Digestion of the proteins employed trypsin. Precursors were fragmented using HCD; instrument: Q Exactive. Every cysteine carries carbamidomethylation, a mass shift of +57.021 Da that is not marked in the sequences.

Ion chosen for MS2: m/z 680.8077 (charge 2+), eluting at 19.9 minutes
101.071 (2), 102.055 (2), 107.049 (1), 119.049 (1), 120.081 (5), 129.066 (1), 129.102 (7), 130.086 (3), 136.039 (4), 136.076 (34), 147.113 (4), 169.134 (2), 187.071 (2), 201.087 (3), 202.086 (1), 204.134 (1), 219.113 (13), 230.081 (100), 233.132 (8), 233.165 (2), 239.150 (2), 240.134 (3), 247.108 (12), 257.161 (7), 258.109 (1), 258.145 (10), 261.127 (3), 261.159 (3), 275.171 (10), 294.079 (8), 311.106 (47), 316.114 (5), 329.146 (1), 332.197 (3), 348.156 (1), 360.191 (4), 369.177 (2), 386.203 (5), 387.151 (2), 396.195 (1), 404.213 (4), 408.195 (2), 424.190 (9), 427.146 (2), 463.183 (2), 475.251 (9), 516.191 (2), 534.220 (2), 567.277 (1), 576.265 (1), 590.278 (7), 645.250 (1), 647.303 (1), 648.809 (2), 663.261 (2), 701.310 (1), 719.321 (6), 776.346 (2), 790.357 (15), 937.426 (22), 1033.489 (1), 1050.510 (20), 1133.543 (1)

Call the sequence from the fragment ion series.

Precursor record: m/z 680.8077 | charge 2+ | neutral mass 1359.601 Da.

y series | from C-terminus | start H2O + H+ (19.018):
y1 147.113: +128.095 = K
y2 275.171: +128.058 = Q
y3 404.213: +129.042 = E
y4 475.251: +71.038 = A
y5 590.278: +115.027 = D
y6 719.321: +129.043 = E
y7 790.357: +71.036 = A
y8 937.426: +147.069 = F
y9 1050.510: +113.084 = L/I
MH+ exceeds the last y ion by 310.10, corresponding to a gap that could be M(+15.99) + Y

We read the b series from the N-terminus, starting from a proton (1.007):
b2 311.106: +310.099 = a gap that could be M(+15.99) + Y
b3 424.190: +113.084 = L/I

Partial sequence: [310.099 Da]LFAEDAEQK. L stands for leucine or isoleucine, which have the same mass.

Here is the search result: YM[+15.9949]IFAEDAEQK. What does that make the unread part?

YM[+15.9949] weighs 310.099, for the gap of 310.099.
Calculated mass 1359.602 Da; observed 1359.601 Da.

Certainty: 0.99
Interpreted peaks:
| m/z | ion |
|---|---|
| 147.113 | y1 +K |
| 275.171 | y2 +Q |
| 404.213 | y3 +E |
| 475.251 | y4 +A |
| 590.278 | y5 +D |
| 719.321 | y6 +E |
| 790.357 | y7 +A |
| 937.426 | y8 +F |
| 1050.510 | y9 +I |
| 311.106 | b2 +YM[+15.9949] |
| 424.190 | b3 +I |
| 129.102 | y1-H2O |
| 130.086 | y1-NH3 |
| 257.161 | y2-H2O |
| 258.145 | y2-NH3 |
| 386.203 | y3-H2O |
| 701.310 | y6-H2O |
| 1033.489 | y9-NH3 |
| 1133.543 | y10-CH4SO |
| 247.108 | b2-CH4SO |
| 360.191 | b3-CH4SO |
| 396.195 | a3 |
| 648.809 | precursor-CH4SO++ |
| 187.071 | DA internal |
| 201.087 | AE internal |
| 219.113 | FA internal |
| 233.132 | M[+15.9949]I-CO internal |
| 233.165 | IF-CO internal |
| 258.109 | EQ internal |
| 261.127 | M[+15.9949]I internal |
| 261.159 | IF internal |
| 316.114 | AED internal |
| 329.146 | AEQ internal |
| 332.197 | IFA internal |
| 348.156 | FAE internal |
| 387.151 | AEDA internal |
| 408.195 | M[+15.9949]IF internal |
| 463.183 | FAED internal |
| 101.071 | Imm-Q |
| 102.055 | Imm-E |
| 120.081 | Imm-F |
| 136.076 | Imm-Y |